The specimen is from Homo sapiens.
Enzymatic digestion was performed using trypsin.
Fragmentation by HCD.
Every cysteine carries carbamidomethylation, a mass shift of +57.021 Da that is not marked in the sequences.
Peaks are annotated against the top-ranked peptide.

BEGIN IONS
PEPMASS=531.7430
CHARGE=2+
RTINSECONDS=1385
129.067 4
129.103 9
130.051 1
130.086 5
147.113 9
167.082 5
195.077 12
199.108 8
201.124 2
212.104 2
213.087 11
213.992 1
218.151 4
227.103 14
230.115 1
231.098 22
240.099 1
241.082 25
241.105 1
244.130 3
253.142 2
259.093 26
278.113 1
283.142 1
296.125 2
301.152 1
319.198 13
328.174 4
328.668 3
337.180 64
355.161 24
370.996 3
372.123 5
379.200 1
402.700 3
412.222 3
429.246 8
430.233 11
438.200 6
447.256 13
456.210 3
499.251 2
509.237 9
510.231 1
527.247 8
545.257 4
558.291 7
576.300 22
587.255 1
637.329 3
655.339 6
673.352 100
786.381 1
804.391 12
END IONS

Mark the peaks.
673.352 [y6], 337.180 [y6(2+)], 259.093 [b2], 241.082 [b2-H2O], 355.161 [internal PEQ], 231.098 [a2], 576.300 [y5], 227.103 [internal PE], 447.256 [y4], 319.198 [y3], 804.391 [y7], 430.233 [y4-NH3], 129.103 [y1-H2O], 147.113 [y1], 429.246 [y4-H2O], 199.108 [internal PE-CO], 527.247 [internal PEQTA], 558.291 [y5-H2O], 655.339 [y6-H2O], 130.086 [y1-NH3], 372.123 [b3-H2O], 328.174 [y6-H2O(2+)], 218.151 [y2], 456.210 [internal PEQT], 402.700 [y7(2+)], 328.668 [y6-NH3(2+)], 201.124 [y2-NH3], 212.104 [internal QT-H2O], 230.115 [internal QT], 301.152 [internal QTA], 786.381 [y7-H2O], 283.142 [internal QTA-H2O]

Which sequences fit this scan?
EEMPEQTAK (0.99)

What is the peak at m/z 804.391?
m/z 804.391 corresponds to y7, i.e. the last 7 residues (MPEQTAK), charge 1+.

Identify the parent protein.
Intraflagellar transport protein 81 homolog (IFT81, Q8WYA0), residues 55 to 63.